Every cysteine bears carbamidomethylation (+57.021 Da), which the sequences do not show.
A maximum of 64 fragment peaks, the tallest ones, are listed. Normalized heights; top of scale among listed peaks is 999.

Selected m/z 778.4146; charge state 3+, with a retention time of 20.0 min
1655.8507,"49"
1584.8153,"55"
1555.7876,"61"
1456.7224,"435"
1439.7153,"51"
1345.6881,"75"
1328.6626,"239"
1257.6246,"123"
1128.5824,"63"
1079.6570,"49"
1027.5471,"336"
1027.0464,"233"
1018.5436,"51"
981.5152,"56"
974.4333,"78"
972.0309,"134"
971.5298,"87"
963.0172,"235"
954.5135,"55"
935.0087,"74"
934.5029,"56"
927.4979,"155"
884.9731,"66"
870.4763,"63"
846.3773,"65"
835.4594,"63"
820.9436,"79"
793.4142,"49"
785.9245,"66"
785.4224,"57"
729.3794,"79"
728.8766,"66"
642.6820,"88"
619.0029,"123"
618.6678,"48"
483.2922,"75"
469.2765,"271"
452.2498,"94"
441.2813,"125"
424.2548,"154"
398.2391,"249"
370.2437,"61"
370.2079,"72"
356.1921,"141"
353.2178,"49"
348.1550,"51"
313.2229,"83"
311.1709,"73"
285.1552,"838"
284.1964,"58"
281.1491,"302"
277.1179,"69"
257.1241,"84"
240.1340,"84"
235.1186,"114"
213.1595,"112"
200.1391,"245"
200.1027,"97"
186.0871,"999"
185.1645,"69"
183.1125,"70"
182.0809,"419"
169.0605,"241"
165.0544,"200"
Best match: GQVLAKPGSIKPHTYFEAQVY
Probability: 0.90
Modified residues: none
Precursor mass error: +0.2 ppm
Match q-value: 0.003
Protein: Elongation factor Tu (tuf, A3DJ00)
Neutral mass: 2332.222 Da
Stretches of unproven order: G1-Q2, K6-K11, P12-E17
Peak annotations: 169.0605 b2-NH3+, 182.0809 y1+, 185.1645 internal-VL-CO, 186.0871 b2+, 200.1027 internal-AQ, 200.1391 internal-AK, 213.1595 internal-VL, 235.1186 internal-PH, 277.1179 internal-FE, 281.1491 y2+, 284.1964 internal-VLA, 285.1552 b3+, 313.2229 internal-LAK, 348.1550 internal-FEA, 370.2079 internal-KPGS, 370.2437 a4+, 398.2391 b4+, 441.2813 a5+, 452.2498 b5-NH3+, 469.2765 b5+, 483.2922 internal-PGSIK, 927.4979 b17++, 963.0172 b18++, 1027.0464 b19++, 1027.5471 b19++ 13C, 1079.6570 b11+

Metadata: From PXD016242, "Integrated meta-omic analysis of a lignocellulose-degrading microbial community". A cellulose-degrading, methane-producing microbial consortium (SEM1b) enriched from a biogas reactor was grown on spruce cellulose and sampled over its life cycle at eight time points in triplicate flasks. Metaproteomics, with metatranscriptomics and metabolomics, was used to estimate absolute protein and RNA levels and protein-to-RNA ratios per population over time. Sample conditions: organism: SEM1b microbial consortium (Ruminiclostridium thermocellum, Coprothermobacter proteolyticus, Methanothermobacter thermautotrophicus and others); material: cells from culture; medium: spruce cellulose medium; time: 13 h. Proteins were proteolysed with trypsin. Spectra were recorded on Q Exactive using HCD fragmentation.